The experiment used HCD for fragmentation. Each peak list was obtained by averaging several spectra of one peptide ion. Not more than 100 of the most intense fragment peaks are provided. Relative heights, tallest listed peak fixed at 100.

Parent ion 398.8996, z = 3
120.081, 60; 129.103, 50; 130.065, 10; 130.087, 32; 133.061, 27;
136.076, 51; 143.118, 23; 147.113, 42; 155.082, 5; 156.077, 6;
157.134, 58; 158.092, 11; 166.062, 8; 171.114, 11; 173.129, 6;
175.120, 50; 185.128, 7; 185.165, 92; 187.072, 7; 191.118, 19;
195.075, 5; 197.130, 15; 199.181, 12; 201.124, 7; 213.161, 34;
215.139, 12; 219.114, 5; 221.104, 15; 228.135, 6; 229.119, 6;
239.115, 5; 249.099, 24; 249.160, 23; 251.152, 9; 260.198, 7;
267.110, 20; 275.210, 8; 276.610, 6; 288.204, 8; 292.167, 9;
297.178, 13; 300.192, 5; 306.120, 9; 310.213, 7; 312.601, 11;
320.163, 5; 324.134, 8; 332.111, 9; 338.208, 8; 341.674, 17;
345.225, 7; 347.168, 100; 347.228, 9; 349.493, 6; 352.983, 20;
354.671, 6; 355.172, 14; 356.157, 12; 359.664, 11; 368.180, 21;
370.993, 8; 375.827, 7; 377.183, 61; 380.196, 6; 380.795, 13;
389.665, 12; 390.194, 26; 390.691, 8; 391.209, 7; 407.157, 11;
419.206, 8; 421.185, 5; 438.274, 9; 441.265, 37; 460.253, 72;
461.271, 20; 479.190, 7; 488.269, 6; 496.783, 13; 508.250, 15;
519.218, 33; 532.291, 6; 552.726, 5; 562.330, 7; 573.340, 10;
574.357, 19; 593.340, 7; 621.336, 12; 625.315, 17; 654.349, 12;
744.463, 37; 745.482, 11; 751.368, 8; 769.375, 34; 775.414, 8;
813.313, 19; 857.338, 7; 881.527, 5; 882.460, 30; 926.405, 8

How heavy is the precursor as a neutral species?
The value is 1193.677 Da, the product of (m/z − 1.00728) and 3.

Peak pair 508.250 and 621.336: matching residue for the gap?
Here the gap is 113.086, a match for leucine or isoleucine (L/I) with its residue mass of 113.084.

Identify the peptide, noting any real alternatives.
#1 ALEHGIINSIK [99%]

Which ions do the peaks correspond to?
147.11 → y1
260.20 → y2
347.23 → y3
461.27 → y4
574.36 → y5
744.46 → y7
881.53 → y8
441.27 → y8²⁺
562.33 → y10²⁺
185.13 → b2
508.25 → b5
621.34 → b6
129.10 → y1-H2O
130.09 → y1-NH3
496.78 → y9-H2O²⁺
157.13 → a2
593.34 → a6

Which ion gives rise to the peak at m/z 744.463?
The identity of the m/z 744.463 peak is y7: the last 7 residues (GIINSIK), charge 1+.

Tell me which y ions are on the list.
y1, y2, y3, y4, y5, y7, y8 and y10.

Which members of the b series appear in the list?
b2, b5 and b6.